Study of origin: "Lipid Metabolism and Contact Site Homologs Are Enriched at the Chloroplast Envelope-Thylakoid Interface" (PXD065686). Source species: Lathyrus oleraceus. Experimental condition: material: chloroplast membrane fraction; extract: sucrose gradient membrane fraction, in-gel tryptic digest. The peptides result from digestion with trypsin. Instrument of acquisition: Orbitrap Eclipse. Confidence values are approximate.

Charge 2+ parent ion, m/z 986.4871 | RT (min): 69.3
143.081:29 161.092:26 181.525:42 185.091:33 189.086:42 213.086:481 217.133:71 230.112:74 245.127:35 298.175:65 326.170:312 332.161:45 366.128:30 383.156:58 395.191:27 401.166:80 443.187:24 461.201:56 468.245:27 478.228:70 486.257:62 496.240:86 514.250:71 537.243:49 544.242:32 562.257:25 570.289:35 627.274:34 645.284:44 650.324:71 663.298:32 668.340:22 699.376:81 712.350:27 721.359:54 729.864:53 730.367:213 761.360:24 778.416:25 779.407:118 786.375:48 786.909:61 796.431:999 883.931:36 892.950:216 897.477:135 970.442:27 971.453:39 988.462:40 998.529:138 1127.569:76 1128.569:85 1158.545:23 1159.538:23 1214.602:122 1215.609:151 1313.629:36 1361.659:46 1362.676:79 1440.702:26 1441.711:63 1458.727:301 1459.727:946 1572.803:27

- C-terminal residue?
  K = lysine.

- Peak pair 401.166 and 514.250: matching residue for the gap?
  Peak-to-peak difference 113.084; matches leucine or isoleucine (L/I), residue mass 113.084.

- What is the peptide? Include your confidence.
  STPDLPFSETTPPNNNIK
Assignment confidence: 99%

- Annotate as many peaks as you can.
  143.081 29 ?
161.092 26 a2
181.525 42 ?
185.091 33 internal PD-CO
189.086 42 b2
213.086 481 internal PD
217.133 71 internal PF-CO
230.112 74 ?
245.127 35 internal PF
298.175 65 ?
326.170 312 internal PDL
332.161 45 internal PFS
366.128 30 ?
383.156 58 b4-H2O
395.191 27 ?
401.166 80 b4
443.187 24 ?
461.201 56 internal PFSE
468.245 27 ?
478.228 70 ?
486.257 62 a5
496.240 86 b5-H2O
514.250 71 b5
537.243 49 internal PPNNN
544.242 32 ?
562.257 25 ?
570.289 35 internal PDLPF
627.274 34 ?
645.284 44 ?
650.324 71 internal PPNNNI
663.298 32 internal PFSETT
668.340 22 ?
699.376 81 y6
712.350 27 ?
721.359 54 ?
729.864 53 y13^2
730.367 213 ?
761.360 24 ?
778.416 25 ?
779.407 118 y7-NH3
786.375 48 ?
786.909 61 ?
796.431 999 y7
883.931 36 y16-NH3^2
892.950 216 ?
897.477 135 y8
970.442 27 ?
971.453 39 ?
988.462 40 ?
998.529 138 y9
1127.569 76 y10
1128.569 85 y10+i
1158.545 23 ?
1159.538 23 ?
1214.602 122 y11
1215.609 151 y11+i
1313.629 36 ?
1361.659 46 y12
1362.676 79 ?
1440.702 26 y13-H2O
1441.711 63 ?
1458.727 301 y13
1459.727 946 ?
1572.803 27 ?

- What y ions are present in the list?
  y6, y7, y8, y9, y10, y11, y12 and y13.

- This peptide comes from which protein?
  Smr domain-containing protein (KIW84_042401, A0A9D4XCW5, Pisum sativum), residues 43 to 60.

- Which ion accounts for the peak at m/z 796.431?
  The peak at m/z 796.431 is the ion y7, which here means the last 7 residues (PPNNNIK), charge 1+.

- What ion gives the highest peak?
  Peak m/z 796.431 -> y7: the last 7 residues (PPNNNIK), charge 1+.